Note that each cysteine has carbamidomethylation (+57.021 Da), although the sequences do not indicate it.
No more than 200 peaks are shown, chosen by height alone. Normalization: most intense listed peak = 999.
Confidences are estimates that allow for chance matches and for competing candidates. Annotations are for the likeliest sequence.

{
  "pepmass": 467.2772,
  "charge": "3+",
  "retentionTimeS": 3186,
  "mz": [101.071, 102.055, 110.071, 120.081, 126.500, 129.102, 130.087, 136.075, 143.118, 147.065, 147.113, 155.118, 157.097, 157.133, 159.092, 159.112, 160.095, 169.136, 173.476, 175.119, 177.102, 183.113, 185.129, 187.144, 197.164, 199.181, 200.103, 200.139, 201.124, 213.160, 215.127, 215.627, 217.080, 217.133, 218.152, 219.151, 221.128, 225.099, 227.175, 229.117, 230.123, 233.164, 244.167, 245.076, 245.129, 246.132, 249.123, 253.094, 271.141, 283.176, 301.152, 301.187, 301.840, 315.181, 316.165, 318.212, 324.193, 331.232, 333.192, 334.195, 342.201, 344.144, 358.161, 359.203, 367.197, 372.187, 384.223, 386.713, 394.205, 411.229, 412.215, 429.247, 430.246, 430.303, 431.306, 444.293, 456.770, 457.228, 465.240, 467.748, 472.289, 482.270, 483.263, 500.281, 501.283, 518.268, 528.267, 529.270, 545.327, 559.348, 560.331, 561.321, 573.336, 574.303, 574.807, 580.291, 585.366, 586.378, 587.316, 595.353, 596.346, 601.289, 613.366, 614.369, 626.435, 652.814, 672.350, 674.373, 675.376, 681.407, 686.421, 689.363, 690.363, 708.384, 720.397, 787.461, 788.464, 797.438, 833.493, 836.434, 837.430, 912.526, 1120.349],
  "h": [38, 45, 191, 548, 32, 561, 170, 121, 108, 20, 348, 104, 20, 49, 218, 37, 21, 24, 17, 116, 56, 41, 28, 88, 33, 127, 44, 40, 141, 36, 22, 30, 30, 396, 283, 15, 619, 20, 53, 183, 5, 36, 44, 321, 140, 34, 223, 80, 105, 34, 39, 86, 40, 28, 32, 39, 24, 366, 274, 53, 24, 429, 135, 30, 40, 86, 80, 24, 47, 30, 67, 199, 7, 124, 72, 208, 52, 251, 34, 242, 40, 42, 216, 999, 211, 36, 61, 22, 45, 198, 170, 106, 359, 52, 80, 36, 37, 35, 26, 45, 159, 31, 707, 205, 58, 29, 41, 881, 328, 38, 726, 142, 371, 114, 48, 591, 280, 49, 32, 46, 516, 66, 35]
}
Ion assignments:
147.113: y1 +K
218.152: y2 +A
331.232: y3 +L
430.303: y4 +V
559.348: y5 +E
674.373: y6 +D
787.461: y7 +I
301.187: b3 +KTA
429.247: b4 +Q
215.127: b4 2+
500.281: b5 +A
613.366: b6 +L
129.102: y1-H2O
130.087: y1-NH3
200.139: y2-H2O
201.124: y2-NH3
283.176: b3-H2O
411.229: b4-H2O
412.215: b4-NH3
482.270: b5-H2O
483.263: b5-NH3
595.353: b6-H2O
596.346: b6-NH3
472.289: a5
271.141: internal AQA
301.152: internal TAQ
342.201: internal LID
344.144: internal DEV
358.161: internal IDE
372.187: internal TAQA
384.223: internal AQAL
457.228: internal IDEV
101.071: immonium Q
102.055: immonium E
430.246: b4 13C
431.306: y4 13C
501.283: b5 13C
614.369: b6 13C
675.376: y6 13C
788.464: y7 13C
First choice: KTAQALIDEVLAK
How sure: 99%
Modifications: none | Formula: C62H110N16O20 | Calculated monoisotopic mass: 1398.8082 Da | Precursor error: +1.1 ppm | Explained intensity: 49% | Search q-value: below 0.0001 | Protein: Amidase domain-containing protein (SMACR_07005, A0A8S8ZT19) | Species: Sordaria macrospora | Residues whose order the peaks leave open: K1-A3
Probably co-isolated: TFLEGVIR/2 at m/z 467.77, with y1 175.119, b2 249.123, y4 444.293, y5 573.336, y6 686.421, y7 833.493

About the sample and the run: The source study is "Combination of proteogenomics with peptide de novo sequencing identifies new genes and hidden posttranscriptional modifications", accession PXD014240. Organism(s): Sordaria macrospora. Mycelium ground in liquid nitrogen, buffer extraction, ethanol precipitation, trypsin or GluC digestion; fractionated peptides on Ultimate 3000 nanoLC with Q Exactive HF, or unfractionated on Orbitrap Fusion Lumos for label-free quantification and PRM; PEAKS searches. Protease: trypsin.